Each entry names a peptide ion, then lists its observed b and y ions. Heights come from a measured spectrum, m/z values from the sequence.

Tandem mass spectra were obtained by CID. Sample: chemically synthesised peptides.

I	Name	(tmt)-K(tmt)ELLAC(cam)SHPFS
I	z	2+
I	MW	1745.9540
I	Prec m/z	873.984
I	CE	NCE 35
|m/z|Intensity|ion|
|:-:|:-:|:-:|
|350.171|8|y3+|
|487.230|2|y4+|
|507.342|7|b5++|
|516.253|2|y9++|
|574.262|3|y5+|
|587.428|31|b1+|
|630.873|47|b7++|
|699.402|94|b8++|
|716.471|17|b2+|
|734.293|11|y6+|
|747.929|14|b9++|
|805.330|10|y7+|
|821.463|100|b10++|
|829.555|18|b3+|
|918.414|3|y8+|
|942.639|21|b4+|
|1013.676|19|b5+|
|1031.498|7|y9+|
|1160.541|4|y10+|
|1173.707|11|b6+|
|1260.739|23|b7+|
|1397.797|34|b8+|
END

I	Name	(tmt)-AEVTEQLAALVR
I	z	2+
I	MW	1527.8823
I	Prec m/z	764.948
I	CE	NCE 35
|m/z|Intensity|ion|
|:-:|:-:|:-:|
|274.187|3|y2+|
|301.207|23|b1+|
|387.271|5|y3+|
|430.250|82|b2+|
|458.309|10|y4+|
|529.346|62|y5+|
|630.366|38|b4+|
|642.430|16|y6+|
|759.409|3|b5+|
|770.488|25|y7+|
|887.467|73|b6+|
|899.531|25|y8+|
|1000.579|100|y9+|
|1071.588|33|b8+|
|1099.647|61|y10+|
|1142.625|38|b9+|
|1228.690|44|y11+|
|1255.710|21|b10+|
|1354.778|18|b11+|
END

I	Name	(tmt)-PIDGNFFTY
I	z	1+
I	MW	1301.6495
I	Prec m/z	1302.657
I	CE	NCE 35
|m/z|Intensity|ion|
|:-:|:-:|:-:|
|440.307|11|b2+|
|555.334|100|b3+|
|612.355|5|b4+|
|726.398|33|b5+|
|873.467|50|b6+|
|976.441|2|y8+|
|1020.535|74|b7+|
|1121.583|53|b8+|
END

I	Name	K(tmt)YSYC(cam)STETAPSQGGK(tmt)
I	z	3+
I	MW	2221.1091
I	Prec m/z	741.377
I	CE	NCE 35
|m/z|Intensity|ion|
|:-:|:-:|:-:|
|376.276|3|y1+|
|401.735|28|y6++|
|433.297|6|y2+|
|437.253|4|y7++|
|487.777|2|y8++|
|490.319|17|y3+|
|521.328|1|b2+|
|552.298|2|y9++|
|560.271|2|b7++|
|602.822|2|y10++|
|608.361|2|b3+|
|618.377|6|y4+|
|624.792|4|b8++|
|646.338|3|y11++|
|675.316|12|b9++|
|705.409|7|y5+|
|710.834|55|b10++|
|726.354|3|y12++|
|759.361|2|b11++|
|771.424|1|b4+|
|802.462|100|y6+|
|866.906|11|b13++|
|873.499|10|y7+|
|895.417|4|b14++|
|923.928|2|b15++|
|931.455|2|b5+|
|932.933|2|y15++|
|974.547|7|y8+|
|1018.487|2|b6+|
|1103.589|1|y9+|
|1119.534|2|b7+|
|1248.577|2|b8+|
|1349.625|2|b9+|
|1420.662|8|b10+|
END